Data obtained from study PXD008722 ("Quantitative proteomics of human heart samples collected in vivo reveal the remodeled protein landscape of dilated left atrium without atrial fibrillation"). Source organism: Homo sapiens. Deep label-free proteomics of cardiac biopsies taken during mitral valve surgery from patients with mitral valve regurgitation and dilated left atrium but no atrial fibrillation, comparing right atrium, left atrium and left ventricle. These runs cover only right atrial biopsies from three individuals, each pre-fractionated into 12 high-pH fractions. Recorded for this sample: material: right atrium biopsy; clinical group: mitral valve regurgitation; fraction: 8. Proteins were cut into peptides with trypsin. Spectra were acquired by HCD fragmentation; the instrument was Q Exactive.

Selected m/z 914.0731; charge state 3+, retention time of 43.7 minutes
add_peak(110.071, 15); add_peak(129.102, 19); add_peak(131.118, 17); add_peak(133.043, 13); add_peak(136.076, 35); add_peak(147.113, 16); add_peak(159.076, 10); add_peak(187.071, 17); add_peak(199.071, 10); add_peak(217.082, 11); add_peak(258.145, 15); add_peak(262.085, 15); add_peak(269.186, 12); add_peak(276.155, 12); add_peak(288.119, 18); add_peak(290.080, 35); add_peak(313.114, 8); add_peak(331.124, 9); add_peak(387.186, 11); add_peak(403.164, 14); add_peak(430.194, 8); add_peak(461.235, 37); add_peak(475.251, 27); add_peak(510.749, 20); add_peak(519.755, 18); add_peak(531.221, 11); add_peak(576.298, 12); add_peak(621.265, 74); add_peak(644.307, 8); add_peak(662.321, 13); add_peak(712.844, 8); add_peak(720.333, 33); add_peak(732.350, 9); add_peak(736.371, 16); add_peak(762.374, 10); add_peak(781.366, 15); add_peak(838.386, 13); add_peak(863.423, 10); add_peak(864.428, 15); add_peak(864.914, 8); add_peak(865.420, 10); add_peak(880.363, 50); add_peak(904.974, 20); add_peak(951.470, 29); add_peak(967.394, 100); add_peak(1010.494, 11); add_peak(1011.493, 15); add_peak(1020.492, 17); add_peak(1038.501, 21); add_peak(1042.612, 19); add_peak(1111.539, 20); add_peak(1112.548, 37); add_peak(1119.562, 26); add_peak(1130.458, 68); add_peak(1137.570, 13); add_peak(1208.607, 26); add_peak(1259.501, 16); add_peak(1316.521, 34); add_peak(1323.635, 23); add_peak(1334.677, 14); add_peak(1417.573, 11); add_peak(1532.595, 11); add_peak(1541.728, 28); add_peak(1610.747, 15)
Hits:
1. C(+57.02)ELQIHGLSVADTGEYSC(+57.02)VC(+57.02)GQEK (99%)
Modified residues: carbamidomethylation on C1, carbamidomethylation on C18 and carbamidomethylation on C20
Molecular formula: C112H178N32O42S3
Monoisotopic mass: 2739.1939 Da
Precursor mass error: +1.3 ppm
Bond coverage: 21 of 23
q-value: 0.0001
Ion assignments:
  967.394 y8
  621.265 y5
  1130.458 y9
  880.363 y7
  461.235 y4
  290.080 b2
  136.076 immonium Y
  1316.521 y11
  720.333 y6
  951.470 b8
  1208.607 b11
  1119.562 b10-H2O
  1323.635 b12
  1038.501 b9
  510.749 b9-H2O^2
  129.102 y1-H2O
  288.119 int. ADT
  519.755 b9^2
  187.071 int. AD
  1020.492 b9-H2O
  147.113 y1
  1259.501 y10
  1610.747 b15
  262.085 a2
  781.366 b6
  258.145 y2-H2O
  110.071 immonium H
  403.164 b3
  838.386 b7
  1137.570 b10
  133.043 a1
  662.321 b12^2
  276.155 y2
  531.221 b4
  1532.595 y13
  387.186 y3-NH3
  1417.573 y12
  217.082 int. DT
  199.071 int. DT-H2O
  159.076 int. TG
  732.350 b14-H2O^2
  644.307 b5
  712.844 b13^2